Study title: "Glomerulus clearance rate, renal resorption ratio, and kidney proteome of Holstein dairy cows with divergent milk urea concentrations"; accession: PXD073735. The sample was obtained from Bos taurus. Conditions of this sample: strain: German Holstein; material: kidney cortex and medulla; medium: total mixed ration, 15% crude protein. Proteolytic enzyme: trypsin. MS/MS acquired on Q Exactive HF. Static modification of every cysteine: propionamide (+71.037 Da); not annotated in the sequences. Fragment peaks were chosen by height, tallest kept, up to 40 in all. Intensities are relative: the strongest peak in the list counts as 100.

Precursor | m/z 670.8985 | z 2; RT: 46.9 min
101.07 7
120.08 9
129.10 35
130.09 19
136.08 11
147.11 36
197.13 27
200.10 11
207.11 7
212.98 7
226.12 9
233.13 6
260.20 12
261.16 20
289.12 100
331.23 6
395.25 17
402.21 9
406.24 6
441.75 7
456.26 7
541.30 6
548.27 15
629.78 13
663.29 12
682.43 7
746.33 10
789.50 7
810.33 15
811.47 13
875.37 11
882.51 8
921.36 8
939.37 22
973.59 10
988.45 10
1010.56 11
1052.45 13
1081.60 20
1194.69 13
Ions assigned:
- imm. Q, 101.07
- y1-H2O, 129.10
- y1-NH3, 130.09
- y1, 147.11
- y2, 260.20
- y3, 331.23
- b7^2+, 406.24
- b8^2+, 441.75
- b4, 456.26
- b10^2+, 541.30
- b6, 682.43
- b7, 811.47
- b8, 882.51
- b9, 1010.56
- b10, 1081.60
- b11, 1194.69
Rank 1: LRADLLEAQALK (confidence 99%)
Theoretical neutral mass: 1339.7823 Da; Share of listed intensity explained: 36%; Bond coverage: 7 of 11; Species: Bos taurus; Neutral mass: 1339.782 Da; Order not fixed by the main ion series: L1-D4